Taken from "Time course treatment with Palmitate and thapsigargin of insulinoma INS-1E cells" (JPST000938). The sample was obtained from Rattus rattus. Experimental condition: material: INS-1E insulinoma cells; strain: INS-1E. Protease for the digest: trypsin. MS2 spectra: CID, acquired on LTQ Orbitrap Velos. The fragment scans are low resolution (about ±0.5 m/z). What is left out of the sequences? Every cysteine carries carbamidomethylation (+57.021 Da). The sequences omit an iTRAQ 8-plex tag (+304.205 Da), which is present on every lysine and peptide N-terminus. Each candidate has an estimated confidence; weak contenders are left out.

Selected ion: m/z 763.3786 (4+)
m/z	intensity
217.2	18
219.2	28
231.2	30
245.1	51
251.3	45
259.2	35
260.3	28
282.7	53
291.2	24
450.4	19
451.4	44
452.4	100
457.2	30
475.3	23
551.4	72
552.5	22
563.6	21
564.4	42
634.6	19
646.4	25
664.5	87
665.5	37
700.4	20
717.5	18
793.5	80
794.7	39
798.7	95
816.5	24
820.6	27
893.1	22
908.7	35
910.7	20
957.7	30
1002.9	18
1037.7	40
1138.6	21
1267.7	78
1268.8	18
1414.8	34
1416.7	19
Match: M[Oxidation]VIEDETEFCGEELLHSM[Oxidation]LK
Chance of being right: 99%
Close rivals: none close
Mods: oxidation on M1 and oxidation on M18; Chemical formula: C117[13C]14H212N30[15N]2O44S3; Theoretical neutral mass: 3049.4908 Da; Precursor mass error: -1.8 ppm; Bond coverage: 13 of 19; Source protein: Cap-specific mRNA (nucleoside-2'-O-)-methyltransferase 1 (Cmtr1, Q5U2Z5); Residues: 181-200
Peak identities:
- y1, 451.4
- b1, 452.4
- b2, 551.4
- b2+i, 552.5
- y2, 564.4
- b8²⁺, 634.6
- b3, 664.5
- b3+i, 665.5
- b4, 793.5
- b4+i, 794.7
- y4, 798.7
- b11²⁺, 816.5
- b5, 908.7
- b6, 1037.7
- b7, 1138.6
- b8, 1267.7
- b8+i, 1268.8
- b9, 1414.8